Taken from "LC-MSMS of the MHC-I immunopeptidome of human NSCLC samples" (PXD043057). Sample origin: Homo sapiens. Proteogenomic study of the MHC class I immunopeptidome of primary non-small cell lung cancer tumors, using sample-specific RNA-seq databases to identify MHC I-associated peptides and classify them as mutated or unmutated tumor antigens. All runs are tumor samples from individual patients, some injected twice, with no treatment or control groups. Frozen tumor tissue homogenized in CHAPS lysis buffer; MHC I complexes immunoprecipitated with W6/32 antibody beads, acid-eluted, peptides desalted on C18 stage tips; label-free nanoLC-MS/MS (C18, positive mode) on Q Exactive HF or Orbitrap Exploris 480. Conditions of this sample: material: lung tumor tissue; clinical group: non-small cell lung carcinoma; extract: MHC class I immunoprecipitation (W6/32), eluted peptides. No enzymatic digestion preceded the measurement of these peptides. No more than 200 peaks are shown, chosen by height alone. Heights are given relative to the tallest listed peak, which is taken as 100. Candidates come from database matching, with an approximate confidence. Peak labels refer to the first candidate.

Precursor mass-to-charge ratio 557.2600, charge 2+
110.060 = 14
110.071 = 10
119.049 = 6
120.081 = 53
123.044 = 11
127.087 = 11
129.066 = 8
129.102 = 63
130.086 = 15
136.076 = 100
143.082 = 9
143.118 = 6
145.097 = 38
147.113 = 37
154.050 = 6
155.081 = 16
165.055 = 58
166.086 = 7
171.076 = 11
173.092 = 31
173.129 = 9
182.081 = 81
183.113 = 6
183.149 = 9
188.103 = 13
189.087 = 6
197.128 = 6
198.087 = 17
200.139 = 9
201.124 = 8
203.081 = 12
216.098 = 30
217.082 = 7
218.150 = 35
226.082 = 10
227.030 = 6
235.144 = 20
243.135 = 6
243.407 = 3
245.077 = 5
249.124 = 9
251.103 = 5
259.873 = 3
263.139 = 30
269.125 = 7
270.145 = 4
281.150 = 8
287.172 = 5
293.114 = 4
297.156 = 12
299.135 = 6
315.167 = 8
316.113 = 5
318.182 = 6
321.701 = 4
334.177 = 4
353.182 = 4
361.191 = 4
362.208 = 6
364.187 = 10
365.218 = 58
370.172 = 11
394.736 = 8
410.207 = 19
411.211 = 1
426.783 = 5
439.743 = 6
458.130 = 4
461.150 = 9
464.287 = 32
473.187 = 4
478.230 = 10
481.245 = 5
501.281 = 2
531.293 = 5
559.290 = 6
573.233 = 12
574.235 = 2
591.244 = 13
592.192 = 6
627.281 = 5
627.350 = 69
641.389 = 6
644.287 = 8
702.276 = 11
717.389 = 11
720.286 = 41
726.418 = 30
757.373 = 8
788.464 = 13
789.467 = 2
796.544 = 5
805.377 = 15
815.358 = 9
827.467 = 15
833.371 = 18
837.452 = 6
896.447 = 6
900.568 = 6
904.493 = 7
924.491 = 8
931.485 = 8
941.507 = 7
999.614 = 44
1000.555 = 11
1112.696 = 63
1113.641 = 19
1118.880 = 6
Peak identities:
136.076  Y immonium
182.081  y1
263.139  y2-18
281.150  y2
361.191  b3
573.233  b5-18
574.235  b5-18+i
591.244  b5
702.276  b6-18
720.286  b6
805.377  a7
815.358  b7-18
833.371  b7
Call: KMTDDELVY
Assignment confidence: near certain
Modified residues: none
Monoisotopic mass: 1112.5060 Da
Mass error: -0.5 ppm
Intensity explained: 21%
Backbone bonds with an ion: 5 of 8
Source protein: Large ribosomal subunit protein uL1 (RPL10A, P62906)
Residues: 173-181
Species: Homo sapiens
Order not fixed by the main ion series: K1-T3
Probable second peptide in the scan: ATNTVYVFAK/2 at m/z 557.30, with y1 147.113, b2 173.092, y2 218.150, y3 365.218, y4 464.287, y5 627.350, y6 726.418, y7 827.467, b8 896.447, y8 941.507